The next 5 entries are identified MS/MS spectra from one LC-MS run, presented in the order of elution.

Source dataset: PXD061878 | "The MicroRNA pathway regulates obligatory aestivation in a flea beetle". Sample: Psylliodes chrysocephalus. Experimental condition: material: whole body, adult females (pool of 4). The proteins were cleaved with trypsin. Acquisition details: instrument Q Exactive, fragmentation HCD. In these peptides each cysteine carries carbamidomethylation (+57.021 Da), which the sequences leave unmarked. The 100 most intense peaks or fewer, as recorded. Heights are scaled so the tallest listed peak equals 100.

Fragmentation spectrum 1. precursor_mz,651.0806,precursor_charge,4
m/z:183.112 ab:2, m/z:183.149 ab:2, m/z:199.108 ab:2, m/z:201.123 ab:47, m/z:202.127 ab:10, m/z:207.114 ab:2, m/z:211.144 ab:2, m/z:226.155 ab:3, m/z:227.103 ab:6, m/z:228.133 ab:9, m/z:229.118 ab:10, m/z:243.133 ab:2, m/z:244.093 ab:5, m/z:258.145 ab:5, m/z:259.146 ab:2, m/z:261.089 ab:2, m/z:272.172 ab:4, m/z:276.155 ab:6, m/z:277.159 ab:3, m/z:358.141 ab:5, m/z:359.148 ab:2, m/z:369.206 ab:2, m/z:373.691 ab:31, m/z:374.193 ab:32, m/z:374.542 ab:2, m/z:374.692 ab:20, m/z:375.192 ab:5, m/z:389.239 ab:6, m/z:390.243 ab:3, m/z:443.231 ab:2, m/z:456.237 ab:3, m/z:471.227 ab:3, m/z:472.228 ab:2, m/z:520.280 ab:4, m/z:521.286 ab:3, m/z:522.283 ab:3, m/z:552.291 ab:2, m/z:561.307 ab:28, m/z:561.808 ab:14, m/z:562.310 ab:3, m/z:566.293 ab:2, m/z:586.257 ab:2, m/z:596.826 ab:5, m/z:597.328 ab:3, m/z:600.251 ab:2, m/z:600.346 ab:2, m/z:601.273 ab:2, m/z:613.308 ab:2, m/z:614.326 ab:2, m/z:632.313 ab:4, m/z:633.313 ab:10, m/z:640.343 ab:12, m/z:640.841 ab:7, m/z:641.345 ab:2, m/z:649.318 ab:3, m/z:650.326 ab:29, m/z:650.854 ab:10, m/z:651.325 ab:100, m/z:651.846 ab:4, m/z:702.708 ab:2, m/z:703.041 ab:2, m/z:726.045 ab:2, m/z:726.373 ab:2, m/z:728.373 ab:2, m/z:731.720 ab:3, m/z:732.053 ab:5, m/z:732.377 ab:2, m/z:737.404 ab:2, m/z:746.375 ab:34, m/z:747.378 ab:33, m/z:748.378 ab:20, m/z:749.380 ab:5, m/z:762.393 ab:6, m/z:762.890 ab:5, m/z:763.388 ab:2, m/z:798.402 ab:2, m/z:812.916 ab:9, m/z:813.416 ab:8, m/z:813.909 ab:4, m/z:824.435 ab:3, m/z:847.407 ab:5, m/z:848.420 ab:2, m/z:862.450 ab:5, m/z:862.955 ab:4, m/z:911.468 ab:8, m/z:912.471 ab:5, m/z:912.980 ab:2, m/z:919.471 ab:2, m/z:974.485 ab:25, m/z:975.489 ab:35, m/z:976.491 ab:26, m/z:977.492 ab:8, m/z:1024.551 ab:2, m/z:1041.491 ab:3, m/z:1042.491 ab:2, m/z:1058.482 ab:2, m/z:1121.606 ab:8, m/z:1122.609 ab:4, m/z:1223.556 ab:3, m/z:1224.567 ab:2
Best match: SSSFSGPKPFSNVSAPLSSHNTLPR
Probability: 0.99
Mass error: -1.9 ppm; Matched intensity: 18%; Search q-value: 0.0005; Taxon: Psylliodes chrysocephalus
Fragment annotation:
ion	m/z
y2	272.172
y5	600.346
y6	737.404
y6 2+	369.206
y7	824.435
y8	911.468
y8 2+	456.237
y9	1024.551
y10	1121.606
y10 2+	561.307
y10 3+	374.542
y11 2+	596.826
y12 2+	640.343
y20 3+	702.708
y21 3+	731.720
b12	1223.556
b3-H2O	244.093
internal-VSA	258.145
internal-VSA M+1	259.146
y10 2+ M+1	561.808
y10 2+ M+2	562.310
y11 2+ M+1	597.328
y12 2+ M+1	640.841
y12 2+ M+2	641.345
y20 3+ M+1	703.041
y21 3+ M+1	732.053
y8 M+1	912.471
y10 M+1	1122.609
b12 M+1	1224.567

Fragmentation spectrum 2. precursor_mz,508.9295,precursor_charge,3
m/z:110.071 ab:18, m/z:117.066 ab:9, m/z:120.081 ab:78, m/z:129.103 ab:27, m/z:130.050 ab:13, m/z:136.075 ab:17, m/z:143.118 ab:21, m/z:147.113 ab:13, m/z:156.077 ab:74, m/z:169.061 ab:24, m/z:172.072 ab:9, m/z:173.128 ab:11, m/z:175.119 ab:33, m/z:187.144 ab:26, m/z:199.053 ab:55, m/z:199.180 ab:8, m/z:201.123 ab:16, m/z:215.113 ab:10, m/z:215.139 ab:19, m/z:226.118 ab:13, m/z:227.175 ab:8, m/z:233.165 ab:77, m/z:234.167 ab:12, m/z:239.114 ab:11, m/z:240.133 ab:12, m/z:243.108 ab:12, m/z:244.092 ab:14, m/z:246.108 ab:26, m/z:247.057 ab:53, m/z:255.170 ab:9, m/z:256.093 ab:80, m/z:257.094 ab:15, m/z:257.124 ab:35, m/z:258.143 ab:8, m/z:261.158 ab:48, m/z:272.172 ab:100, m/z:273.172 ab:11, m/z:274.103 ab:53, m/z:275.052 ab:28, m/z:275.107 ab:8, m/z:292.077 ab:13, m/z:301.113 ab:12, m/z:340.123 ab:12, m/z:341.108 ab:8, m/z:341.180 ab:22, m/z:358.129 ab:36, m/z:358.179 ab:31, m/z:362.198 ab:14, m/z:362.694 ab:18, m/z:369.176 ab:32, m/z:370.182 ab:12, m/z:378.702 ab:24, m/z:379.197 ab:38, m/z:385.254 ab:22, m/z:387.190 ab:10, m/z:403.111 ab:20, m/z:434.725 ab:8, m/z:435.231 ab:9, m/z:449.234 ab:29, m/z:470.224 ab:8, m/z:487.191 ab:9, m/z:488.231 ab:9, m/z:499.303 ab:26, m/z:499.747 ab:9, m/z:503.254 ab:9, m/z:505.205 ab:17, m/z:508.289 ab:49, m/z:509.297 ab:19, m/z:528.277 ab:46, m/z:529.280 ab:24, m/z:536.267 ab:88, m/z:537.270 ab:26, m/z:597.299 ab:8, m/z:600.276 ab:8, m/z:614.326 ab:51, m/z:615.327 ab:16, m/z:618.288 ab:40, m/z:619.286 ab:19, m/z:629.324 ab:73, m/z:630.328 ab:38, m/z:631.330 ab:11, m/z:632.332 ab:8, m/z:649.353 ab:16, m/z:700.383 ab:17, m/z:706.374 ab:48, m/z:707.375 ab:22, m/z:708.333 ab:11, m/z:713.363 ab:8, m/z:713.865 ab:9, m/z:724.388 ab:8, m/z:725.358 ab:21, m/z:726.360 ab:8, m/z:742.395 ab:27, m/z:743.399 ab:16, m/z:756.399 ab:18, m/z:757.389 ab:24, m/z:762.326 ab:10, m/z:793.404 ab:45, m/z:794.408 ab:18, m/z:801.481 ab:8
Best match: IFGGGADLSGLSSTNK selected as M+1
Probability: 0.99
Matched intensity: 30%; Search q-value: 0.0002; Taxon: Psylliodes chrysocephalus
Fragment annotation:
ion	m/z
y1	147.113
y3	362.198
y4	449.234
y5	536.267
y6	649.353
y7	706.374
y8	793.404
b2	261.158
b6	503.254
b7	618.288
y1-H2O	129.103
b7-H2O	600.276
b8-H2O	713.363
a2	233.165
internal-GGG	172.072
internal-LSG-H2O	240.133
internal-GGGA	243.108
internal-GAD	244.092
internal-LSG	258.143
internal-GGAD	301.113
internal-ADLS	387.190
immonium F	120.081
a2 M+1	234.167
y5 M+1	537.270
b7 M+1	619.286
y7 M+1	707.375
y8 M+1	794.408

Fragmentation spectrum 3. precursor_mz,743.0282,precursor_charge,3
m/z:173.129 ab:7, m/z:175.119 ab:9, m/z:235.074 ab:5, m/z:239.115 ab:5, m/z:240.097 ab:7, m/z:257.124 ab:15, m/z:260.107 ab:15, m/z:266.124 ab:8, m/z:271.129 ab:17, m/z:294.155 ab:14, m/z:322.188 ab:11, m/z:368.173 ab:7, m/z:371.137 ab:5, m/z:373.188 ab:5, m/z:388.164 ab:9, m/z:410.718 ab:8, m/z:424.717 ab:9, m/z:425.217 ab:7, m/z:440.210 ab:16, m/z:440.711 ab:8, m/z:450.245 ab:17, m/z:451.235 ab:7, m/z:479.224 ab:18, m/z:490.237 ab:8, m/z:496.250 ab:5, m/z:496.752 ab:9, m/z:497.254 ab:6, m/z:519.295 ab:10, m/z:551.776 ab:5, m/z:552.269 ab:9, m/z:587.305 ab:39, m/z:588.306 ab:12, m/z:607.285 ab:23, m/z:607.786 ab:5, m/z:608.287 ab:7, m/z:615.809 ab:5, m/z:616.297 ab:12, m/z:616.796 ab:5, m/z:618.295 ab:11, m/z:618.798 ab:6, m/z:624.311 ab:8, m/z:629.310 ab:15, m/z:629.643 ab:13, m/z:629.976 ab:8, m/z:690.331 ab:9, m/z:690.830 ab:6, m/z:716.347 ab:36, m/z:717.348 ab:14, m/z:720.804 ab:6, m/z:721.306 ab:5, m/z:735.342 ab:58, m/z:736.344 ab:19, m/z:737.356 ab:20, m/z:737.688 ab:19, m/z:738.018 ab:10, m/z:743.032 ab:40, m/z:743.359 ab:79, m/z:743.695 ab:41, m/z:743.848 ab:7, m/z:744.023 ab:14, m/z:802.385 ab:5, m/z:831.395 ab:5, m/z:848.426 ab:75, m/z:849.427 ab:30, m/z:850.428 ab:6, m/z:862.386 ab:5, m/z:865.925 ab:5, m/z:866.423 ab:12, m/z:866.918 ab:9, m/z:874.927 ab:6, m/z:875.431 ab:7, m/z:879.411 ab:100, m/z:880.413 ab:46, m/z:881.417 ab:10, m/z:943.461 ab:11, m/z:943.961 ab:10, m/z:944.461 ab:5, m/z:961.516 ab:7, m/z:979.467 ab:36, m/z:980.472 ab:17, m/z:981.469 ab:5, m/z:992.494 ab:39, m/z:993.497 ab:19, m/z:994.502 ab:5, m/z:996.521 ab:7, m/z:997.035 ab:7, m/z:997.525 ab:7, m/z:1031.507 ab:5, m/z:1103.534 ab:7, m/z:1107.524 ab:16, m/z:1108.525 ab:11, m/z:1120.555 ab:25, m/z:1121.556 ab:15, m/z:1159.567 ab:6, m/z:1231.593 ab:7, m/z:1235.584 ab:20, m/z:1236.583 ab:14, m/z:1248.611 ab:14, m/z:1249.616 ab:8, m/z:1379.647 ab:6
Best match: [+27.9949]-ELAHQQIMQQIYEHQFR
Probability: 0.85
Mass error: -0.6 ppm; Matched intensity: 82%; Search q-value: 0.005; Taxon: Psylliodes chrysocephalus
Fragment annotation:
ion	m/z
y1	175.119
y2	322.188
y3	450.245
y4	587.305
y4 2+	294.155
y5	716.347
y6	879.411
y6 2+	440.210
y7	992.494
y7 2+	496.752
y8	1120.555
y9	1248.611
y10	1379.647
y10 2+	690.331
y13 2+	874.927
y14 2+	943.461
y14 3+	629.310
b2	271.129
b4	479.224
b5	607.285
b6	735.342
b6 2+	368.173
b7	848.426
b7 2+	424.717
b8	979.467
b8 2+	490.237
b9	1107.524
b10	1235.584
b10 2+	618.295
y6-NH3	862.386
y8-NH3	1103.534
y8-H2O 2+	551.776
y8-NH3 2+	552.269
y9-NH3	1231.593
y9-H2O 2+	615.809
y9-NH3 2+	616.297
y12-NH3 2+	802.385
y13-H2O 2+	865.925
y13-NH3 2+	866.423
b7-NH3	831.395
prec-NH3 3+	737.356
prec 3+	743.032
internal-QQ	257.124
internal-MQ	260.107
internal-HQ	266.124
internal-QIM	373.188
internal-MQQ	388.164
b7 2+ M+1	425.217
y6 2+ M+1	440.711
y7 2+ M+1	497.254
y4 M+1	588.306
b5 M+1	608.287
y9-NH3 2+ M+1	616.796
b10 2+ M+1	618.798
y14 3+ M+1	629.643
y14 3+ M+2	629.976
y10 2+ M+1	690.830
y5 M+1	717.348
b6 M+1	736.344
prec-NH3 3+ M+1	737.688
prec-NH3 3+ M+2	738.018
b7 M+1	849.427
b7 M+2	850.428
y13-NH3 2+ M+1	866.918
y13 2+ M+1	875.431
y6 M+1	880.413
y6 M+2	881.417
y14 2+ M+1	943.961
y14 2+ M+2	944.461
b8 M+1	980.472
b8 M+2	981.469
y7 M+1	993.497
y7 M+2	994.502
b9 M+1	1108.525
y8 M+1	1121.556
b10 M+1	1236.583
y9 M+1	1249.616

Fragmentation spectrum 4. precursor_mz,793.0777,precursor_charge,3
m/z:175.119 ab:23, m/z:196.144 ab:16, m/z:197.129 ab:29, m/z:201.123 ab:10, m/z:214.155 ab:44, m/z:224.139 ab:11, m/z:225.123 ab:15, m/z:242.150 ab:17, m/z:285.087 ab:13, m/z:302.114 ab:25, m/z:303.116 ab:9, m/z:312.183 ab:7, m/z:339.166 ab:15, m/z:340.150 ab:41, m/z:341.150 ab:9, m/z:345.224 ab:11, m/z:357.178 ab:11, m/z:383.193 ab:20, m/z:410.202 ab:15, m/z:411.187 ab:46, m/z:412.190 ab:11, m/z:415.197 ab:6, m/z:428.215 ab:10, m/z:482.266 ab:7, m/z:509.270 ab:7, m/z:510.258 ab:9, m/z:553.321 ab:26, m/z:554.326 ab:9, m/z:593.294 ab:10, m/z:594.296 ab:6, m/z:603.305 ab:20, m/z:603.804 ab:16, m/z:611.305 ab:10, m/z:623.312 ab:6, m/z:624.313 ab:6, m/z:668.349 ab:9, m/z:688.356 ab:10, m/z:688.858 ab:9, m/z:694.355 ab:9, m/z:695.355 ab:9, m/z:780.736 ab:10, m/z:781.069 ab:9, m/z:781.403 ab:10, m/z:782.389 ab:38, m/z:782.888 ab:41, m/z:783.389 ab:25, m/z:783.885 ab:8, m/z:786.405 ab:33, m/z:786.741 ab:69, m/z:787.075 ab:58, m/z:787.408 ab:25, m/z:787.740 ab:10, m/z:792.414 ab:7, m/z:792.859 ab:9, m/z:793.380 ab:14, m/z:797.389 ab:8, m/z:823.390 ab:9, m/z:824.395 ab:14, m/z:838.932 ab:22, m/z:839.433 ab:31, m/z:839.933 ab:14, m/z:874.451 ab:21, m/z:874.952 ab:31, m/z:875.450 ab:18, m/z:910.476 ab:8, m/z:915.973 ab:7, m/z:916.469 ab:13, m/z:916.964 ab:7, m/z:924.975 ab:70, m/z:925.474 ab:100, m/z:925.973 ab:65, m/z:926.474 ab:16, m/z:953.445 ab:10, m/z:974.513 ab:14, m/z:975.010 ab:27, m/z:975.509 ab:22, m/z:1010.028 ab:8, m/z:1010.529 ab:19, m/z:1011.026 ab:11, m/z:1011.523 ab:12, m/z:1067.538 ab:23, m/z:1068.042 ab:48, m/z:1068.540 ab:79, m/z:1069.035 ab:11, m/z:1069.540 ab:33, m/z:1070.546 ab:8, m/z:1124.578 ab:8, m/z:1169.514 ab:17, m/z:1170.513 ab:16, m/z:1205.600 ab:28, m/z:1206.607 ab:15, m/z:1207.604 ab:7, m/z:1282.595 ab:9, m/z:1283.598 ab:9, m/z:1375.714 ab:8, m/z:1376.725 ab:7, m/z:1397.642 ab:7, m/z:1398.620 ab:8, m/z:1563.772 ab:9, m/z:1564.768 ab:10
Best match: QLDAVTAIGMGLHGTLEDQLHR selected as M+2
Probability: 0.99
Matched intensity: 81%; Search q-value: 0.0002; Taxon: Psylliodes chrysocephalus
Fragment annotation:
ion	m/z
y1	175.119
y4	553.321
y5	668.349
y6	797.389
y7	910.476
y9	1068.540
y10	1205.600
y10 2+	603.305
y12	1375.714
y12 2+	688.356
y14	1563.772
y14 2+	782.389
y15 2+	838.932
y16 2+	874.451
y17 2+	924.975
y18 2+	974.513
y19 2+	1010.028
y20 2+	1067.538
b2	242.150
b3	357.178
b4	428.215
y17-H2O 2+	915.973
y17-NH3 2+	916.469
b2-H2O	224.139
b2-NH3	225.123
b3-H2O	339.166
b3-NH3	340.150
b4-H2O	410.202
b4-NH3	411.187
b5-H2O	509.270
b5-NH3	510.258
b6-NH3	611.305
a2	214.155
prec-H2O 3+	786.405
prec-NH3 3+	786.741
prec 3+	792.414
internal-VT	201.123
b3-NH3 M+1	341.150
b4-NH3 M+1	412.190
y4 M+1	554.326
y10 2+ M+1	603.804
y12 2+ M+1	688.858
y14 2+ M+1	782.888
y14 2+ M+2	783.389
y14 2+ M+3	783.885
prec-NH3 3+ M+1	787.075
prec-NH3 3+ M+2	787.408
prec-NH3 3+ M+3	787.740
y15 2+ M+1	839.433
y15 2+ M+2	839.933
y16 2+ M+1	874.952
y16 2+ M+2	875.450
y17-NH3 2+ M+1	916.964
y17 2+ M+1	925.474
y17 2+ M+2	925.973
y17 2+ M+3	926.474
y18 2+ M+1	975.010
y18 2+ M+2	975.509
y19 2+ M+1	1010.529
y19 2+ M+2	1011.026
y19 2+ M+3	1011.523
y20 2+ M+1	1068.042
y9 M+1	1069.540
y9 M+2	1070.546
y10 M+1	1206.607
y10 M+2	1207.604
y12 M+1	1376.725
y14 M+1	1564.768

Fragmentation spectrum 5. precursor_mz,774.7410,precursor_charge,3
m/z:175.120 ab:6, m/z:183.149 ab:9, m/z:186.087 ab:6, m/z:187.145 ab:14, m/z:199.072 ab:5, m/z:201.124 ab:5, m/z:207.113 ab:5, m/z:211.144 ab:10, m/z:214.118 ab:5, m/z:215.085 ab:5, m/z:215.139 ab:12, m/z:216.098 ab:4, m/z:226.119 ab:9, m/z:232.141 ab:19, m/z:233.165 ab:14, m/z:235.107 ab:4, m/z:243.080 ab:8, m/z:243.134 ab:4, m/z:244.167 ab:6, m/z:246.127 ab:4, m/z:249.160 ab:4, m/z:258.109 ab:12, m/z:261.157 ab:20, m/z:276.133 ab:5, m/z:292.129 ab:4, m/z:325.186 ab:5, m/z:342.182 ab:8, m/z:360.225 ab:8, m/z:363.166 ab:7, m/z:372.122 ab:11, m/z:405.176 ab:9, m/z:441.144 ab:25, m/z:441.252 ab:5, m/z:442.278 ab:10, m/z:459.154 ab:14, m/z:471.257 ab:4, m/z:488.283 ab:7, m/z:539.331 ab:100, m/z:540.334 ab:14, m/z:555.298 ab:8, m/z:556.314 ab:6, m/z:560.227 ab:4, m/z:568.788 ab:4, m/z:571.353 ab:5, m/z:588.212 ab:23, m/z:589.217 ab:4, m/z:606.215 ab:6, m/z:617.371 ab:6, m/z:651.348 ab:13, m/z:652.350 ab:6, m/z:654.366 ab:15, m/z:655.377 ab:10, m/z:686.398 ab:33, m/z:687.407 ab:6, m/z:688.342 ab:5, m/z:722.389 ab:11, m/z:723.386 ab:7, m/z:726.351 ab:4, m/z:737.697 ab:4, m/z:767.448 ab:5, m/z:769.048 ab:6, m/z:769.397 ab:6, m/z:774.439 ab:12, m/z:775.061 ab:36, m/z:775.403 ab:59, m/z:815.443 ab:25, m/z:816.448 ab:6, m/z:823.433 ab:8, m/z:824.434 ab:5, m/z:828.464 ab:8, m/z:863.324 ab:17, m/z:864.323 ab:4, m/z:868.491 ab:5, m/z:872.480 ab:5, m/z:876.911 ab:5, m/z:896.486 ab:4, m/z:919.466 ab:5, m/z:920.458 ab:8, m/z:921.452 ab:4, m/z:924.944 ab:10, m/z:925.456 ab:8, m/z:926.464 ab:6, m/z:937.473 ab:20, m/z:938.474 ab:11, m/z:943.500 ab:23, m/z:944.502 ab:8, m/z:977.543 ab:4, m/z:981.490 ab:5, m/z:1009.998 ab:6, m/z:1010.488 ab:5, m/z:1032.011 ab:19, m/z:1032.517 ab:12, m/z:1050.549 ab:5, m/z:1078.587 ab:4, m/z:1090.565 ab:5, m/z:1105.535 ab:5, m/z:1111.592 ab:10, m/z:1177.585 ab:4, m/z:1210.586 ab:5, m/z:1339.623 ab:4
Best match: LTPLMVNVLECINTAYQVNK selected as M+2
Probability: 0.98
Matched intensity: 18%; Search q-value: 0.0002; Taxon: Psylliodes chrysocephalus
Fragment annotation:
ion	m/z
y2	261.157
y3	360.225
y4	488.283
y5	651.348
y6	722.389
y7	823.433
y8	937.473
y9	1050.549
y10	1210.586
y11	1339.623
b2	215.139
b5	556.314
b8	868.491
y4-NH3	471.257
y8-H2O	919.466
y8-NH3	920.458
a2	187.145
y5 M+1	652.350
y6 M+1	723.386
y7 M+1	824.434
y8 M+1	938.474